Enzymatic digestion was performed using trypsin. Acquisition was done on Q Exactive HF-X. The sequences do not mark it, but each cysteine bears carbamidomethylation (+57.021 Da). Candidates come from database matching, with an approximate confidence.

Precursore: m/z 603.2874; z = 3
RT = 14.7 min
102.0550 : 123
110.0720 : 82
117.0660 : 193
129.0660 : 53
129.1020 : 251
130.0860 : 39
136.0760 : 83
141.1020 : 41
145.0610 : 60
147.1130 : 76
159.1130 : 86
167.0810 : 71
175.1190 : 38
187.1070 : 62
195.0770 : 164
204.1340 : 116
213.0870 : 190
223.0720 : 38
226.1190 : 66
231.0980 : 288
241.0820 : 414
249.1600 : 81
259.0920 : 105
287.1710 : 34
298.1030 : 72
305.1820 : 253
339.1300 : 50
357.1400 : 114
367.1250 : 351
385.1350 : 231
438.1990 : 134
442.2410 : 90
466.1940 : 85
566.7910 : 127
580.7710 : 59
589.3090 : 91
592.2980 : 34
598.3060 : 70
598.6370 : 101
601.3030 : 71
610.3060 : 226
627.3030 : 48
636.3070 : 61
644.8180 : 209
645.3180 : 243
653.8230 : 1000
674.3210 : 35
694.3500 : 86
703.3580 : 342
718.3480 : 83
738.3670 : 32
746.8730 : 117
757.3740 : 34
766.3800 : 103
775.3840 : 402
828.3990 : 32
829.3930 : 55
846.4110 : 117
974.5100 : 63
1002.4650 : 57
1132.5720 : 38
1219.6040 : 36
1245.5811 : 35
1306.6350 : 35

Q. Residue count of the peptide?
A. Its length is 17 residues.

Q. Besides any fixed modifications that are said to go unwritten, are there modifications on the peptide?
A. The answer is no.

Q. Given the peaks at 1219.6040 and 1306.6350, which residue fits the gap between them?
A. A gap of 87.0310 fits serine (S), residue mass 87.0320.

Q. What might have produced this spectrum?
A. EEGSVSSGTKQEFHTGK, probability 0.99

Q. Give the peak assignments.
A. [(147.1130, "y1+"), (204.1340, "y2+"), (305.1820, "y3+"), (442.2410, "y4+"), (589.3090, "y5+"), (718.3480, "y6+"), (846.4110, "y7+"), (974.5100, "y8+"), (1132.5720, "y10+"), (566.7910, "y10++"), (1219.6040, "y11+"), (610.3060, "y11++"), (1306.6350, "y12+"), (653.8230, "y12++"), (703.3580, "y13++"), (746.8730, "y14++"), (775.3840, "y15++"), (259.0920, "b2+"), (129.1020, "y1-H2O+"), (130.0860, "y1-NH3+"), (187.1070, "y2-NH3+"), (287.1710, "y3-H2O+"), (828.3990, "y7-H2O+"), (601.3030, "y11-H2O++"), (644.8180, "y12-H2O++"), (694.3500, "y13-H2O++"), (738.3670, "y14-NH3++"), (766.3800, "y15-H2O++"), (241.0820, "b2-H2O+"), (298.1030, "b3-H2O+"), (385.1350, "b4-H2O+"), (102.0550, "a1+"), (231.0980, "a2+"), (117.0660, "GS-CO internal"), (145.0610, "GS internal"), (110.0720, "imm. H"), (645.3180, "y12-H2O++ 13C")]

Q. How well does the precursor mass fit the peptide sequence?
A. The error is +1.1 ppm, given a calculated m/z of 603.2867.

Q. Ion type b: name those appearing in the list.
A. b2.

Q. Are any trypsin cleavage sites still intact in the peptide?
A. Yes; the enzyme missed 1, after K10.

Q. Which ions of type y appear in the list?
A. y1, y2, y3, y4, y5, y6, y7, y8, y10, y11, y12, y13, y14 and y15.